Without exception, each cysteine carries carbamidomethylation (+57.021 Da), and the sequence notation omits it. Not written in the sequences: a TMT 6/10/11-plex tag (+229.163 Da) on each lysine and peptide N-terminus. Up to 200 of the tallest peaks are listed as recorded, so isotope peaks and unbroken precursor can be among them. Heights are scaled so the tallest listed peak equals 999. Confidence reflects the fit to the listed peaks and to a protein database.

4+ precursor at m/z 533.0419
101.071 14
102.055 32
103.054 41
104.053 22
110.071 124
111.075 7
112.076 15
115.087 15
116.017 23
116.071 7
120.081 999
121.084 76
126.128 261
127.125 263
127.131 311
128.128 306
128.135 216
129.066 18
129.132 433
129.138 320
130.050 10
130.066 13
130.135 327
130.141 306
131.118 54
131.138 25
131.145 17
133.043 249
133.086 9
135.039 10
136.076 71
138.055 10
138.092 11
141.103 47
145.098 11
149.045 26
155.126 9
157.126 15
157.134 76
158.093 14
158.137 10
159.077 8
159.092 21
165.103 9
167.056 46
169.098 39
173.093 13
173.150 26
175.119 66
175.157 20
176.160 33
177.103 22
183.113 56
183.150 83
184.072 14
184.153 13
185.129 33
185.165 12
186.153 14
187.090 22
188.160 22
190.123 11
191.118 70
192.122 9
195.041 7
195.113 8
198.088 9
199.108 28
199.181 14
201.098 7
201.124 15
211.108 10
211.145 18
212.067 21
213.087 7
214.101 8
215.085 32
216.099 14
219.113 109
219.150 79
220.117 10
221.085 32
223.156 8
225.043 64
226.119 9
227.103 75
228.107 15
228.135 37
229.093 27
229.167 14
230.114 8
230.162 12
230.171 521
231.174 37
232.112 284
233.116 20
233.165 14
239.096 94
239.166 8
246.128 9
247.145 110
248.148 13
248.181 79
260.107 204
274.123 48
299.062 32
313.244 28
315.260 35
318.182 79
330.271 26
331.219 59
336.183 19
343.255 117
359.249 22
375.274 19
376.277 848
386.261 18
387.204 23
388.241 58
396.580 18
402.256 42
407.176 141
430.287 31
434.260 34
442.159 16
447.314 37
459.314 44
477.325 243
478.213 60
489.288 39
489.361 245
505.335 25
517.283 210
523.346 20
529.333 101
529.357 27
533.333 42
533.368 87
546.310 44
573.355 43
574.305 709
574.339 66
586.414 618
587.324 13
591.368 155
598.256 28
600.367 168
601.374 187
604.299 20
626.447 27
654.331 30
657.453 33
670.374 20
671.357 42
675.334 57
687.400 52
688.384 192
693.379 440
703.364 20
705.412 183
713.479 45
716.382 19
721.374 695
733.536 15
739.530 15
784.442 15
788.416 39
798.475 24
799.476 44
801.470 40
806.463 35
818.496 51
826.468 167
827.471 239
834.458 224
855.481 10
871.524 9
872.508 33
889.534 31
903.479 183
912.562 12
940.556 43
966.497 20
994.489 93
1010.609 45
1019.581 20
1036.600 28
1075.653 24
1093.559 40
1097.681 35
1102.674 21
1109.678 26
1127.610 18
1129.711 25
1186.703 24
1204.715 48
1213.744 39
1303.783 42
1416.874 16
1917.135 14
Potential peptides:
#1 TGEGFLCVFAINNTK (very strong)
Mods: only the fixed ones
Formula: C90[13C]8H155N21[15N]2O27S
Monoisotopic mass: 2128.1393 Da
Mass error: -0.4 ppm
Cleavages seen: 14 of 14
Order not fixed by the main ion series: none
Fragment matches: 102.055 is E immonium | 120.081 is F immonium | 121.084 is F immonium iso1 | 126.128 is reporter ion | 127.125 is reporter ion | 127.131 is reporter ion | 128.128 is reporter ion | 128.135 is reporter ion | 129.132 is reporter ion | 129.138 is reporter ion | 130.135 is reporter ion | 130.141 is reporter ion | 131.138 is reporter ion | 131.145 is reporter ion | 133.043 is C(cam) immonium | 157.134 is int. AI-CO | 158.137 is int. AI-CO iso1 | 185.129 is int. AI | 191.118 is int. FA-CO | 192.122 is int. FA-CO iso1 | 198.088 is int. NT-H2O | 201.098 is int. NN-CO | 216.099 is int. NT | 219.113 is int. FA | 219.150 is int. VF-CO | 220.117 is int. FA iso1 | 228.135 is int. IN | 229.093 is int. NN | 230.162 is y2-H2O^2 | 230.171 is cleaved tag | 231.174 is cleaved tag iso1 | 232.112 is int. CV-CO | 233.116 is int. CV-CO iso1 | 239.166 is y2^2 | 246.128 is int. LC-CO | 247.145 is int. VF | 248.148 is int. VF iso1 | 260.107 is int. CV | 274.123 is int. LC | 318.182 is int. GFL | 331.219 is b1 | 359.249 is y1-NH3 | 376.277 is y1 | 388.241 is b2 | 407.176 is int. CVF | 459.314 is y2-H2O | 477.325 is y2 | 478.213 is int. GFLC | 489.288 is a3 | 517.283 is b3 | 546.310 is a4 | 573.355 is y3-H2O | 574.305 is b4 | 574.339 is y3-NH3 | 591.368 is y3 | 687.400 is y4-H2O | 688.384 is y4-NH3 | 693.379 is a5 | 703.364 is b5-H2O | 705.412 is y4 | 721.374 is b5 | 801.470 is y5-NH3 | 806.463 is a6 | 818.496 is y5 | 834.458 is b6 | 871.524 is y6-H2O | 872.508 is y6-NH3 | 889.534 is y6 | 966.497 is a7 | 994.489 is b7 | 1019.581 is y7-NH3 | 1036.600 is y7 | 1093.559 is b8

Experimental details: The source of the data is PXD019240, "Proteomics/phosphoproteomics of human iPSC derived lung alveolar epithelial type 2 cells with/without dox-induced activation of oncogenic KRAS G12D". Sample source (organism): Homo sapiens. Recorded for this sample: strain: iPSC line with NKX2-1 GFP and SFTPC tdTomato reporters; material: iPSC-derived alveolar epithelial type 2 cells; genotype: doxycycline-inducible KRAS G12D in AAVS1; extract: whole proteome; tmt mix: doxycycline vs vehicle. The digestion used trypsin. MS/MS acquired on Q Exactive HF-X. Fragment m/z values are singly charged equivalents where a charge could be assigned, and as recorded otherwise.